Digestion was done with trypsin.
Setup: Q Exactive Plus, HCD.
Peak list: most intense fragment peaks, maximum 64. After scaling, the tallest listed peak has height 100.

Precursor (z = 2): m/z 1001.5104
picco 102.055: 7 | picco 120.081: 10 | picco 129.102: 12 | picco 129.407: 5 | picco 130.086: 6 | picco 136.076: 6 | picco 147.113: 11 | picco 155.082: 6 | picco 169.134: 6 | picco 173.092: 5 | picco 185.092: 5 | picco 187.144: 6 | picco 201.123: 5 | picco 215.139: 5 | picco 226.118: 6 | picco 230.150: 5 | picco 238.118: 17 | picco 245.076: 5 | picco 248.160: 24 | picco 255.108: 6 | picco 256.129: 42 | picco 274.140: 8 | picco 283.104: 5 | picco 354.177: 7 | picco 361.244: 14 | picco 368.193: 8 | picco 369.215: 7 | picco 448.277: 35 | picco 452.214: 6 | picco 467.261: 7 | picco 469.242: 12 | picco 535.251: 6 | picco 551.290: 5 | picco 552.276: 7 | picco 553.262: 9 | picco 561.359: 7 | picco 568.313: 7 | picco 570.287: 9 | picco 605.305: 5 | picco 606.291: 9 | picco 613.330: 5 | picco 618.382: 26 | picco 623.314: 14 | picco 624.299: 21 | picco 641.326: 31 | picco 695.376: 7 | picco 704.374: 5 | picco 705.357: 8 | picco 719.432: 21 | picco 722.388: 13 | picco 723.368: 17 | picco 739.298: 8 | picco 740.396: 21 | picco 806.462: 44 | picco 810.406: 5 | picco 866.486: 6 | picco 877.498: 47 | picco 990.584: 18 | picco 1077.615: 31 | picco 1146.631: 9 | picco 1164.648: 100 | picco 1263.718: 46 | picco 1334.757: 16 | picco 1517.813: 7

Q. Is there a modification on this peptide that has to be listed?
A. Affirmative: phosphorylation on S5.

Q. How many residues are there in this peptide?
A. It contains 20 residues.

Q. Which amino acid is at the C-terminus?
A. The residue is lysine (K).

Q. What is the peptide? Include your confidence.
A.
  ATTLS(+79.97)NAVSSLASTGLSLTK, probability 98%

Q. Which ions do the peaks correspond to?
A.
m/z 147.113: y1
m/z 248.160: y2
m/z 361.244: y3
m/z 448.277: y4
m/z 561.359: y5
m/z 618.382: y6
m/z 719.432: y7
m/z 806.462: y8
m/z 877.498: y9
m/z 990.584: y10
m/z 1077.615: y11
m/z 1164.648: y12
m/z 1263.718: y13
m/z 1334.757: y14
m/z 173.092: b2
m/z 274.140: b3
m/z 739.298: b7
m/z 129.102: y1-H2O
m/z 130.086: y1-NH3
m/z 230.150: y2-H2O
m/z 1146.631: y12-H2O
m/z 1517.813: y16-H3PO4
m/z 866.486: y18-H3PO4 2+
m/z 155.082: b2-H2O
m/z 256.129: b3-H2O
m/z 369.215: b4-H2O
m/z 570.287: b6-H3PO4
m/z 641.326: b7-H3PO4
m/z 740.396: b8-H3PO4
m/z 187.144: internal-TL-CO
m/z 201.123: internal-SL
m/z 215.139: internal-TL